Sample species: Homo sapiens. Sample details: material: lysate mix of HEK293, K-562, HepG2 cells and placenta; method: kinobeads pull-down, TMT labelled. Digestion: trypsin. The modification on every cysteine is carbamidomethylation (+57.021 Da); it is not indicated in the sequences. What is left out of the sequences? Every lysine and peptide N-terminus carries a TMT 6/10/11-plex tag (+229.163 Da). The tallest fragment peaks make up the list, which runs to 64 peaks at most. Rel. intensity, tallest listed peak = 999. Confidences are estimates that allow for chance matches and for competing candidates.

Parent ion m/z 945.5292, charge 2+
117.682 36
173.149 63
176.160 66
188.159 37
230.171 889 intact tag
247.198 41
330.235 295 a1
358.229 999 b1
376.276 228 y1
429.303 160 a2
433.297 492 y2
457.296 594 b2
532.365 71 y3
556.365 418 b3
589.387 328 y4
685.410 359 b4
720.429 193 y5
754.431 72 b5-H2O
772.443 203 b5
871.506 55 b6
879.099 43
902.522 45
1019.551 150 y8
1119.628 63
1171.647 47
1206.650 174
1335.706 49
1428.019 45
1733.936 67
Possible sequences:
1. QVVESVGNQMGVGK [0.99]
Modifications: only the fixed ones; Elemental formula: C75[13C]8H142N20[15N]2O25S; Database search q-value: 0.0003; Source protein: Serine/threonine-protein kinase RIO2 (RIOK2, Q9BVS4); Protein's organism: Homo sapiens; Precursor neutral mass: 1889.044 Da; Order not shown by the fragments: G7-Q9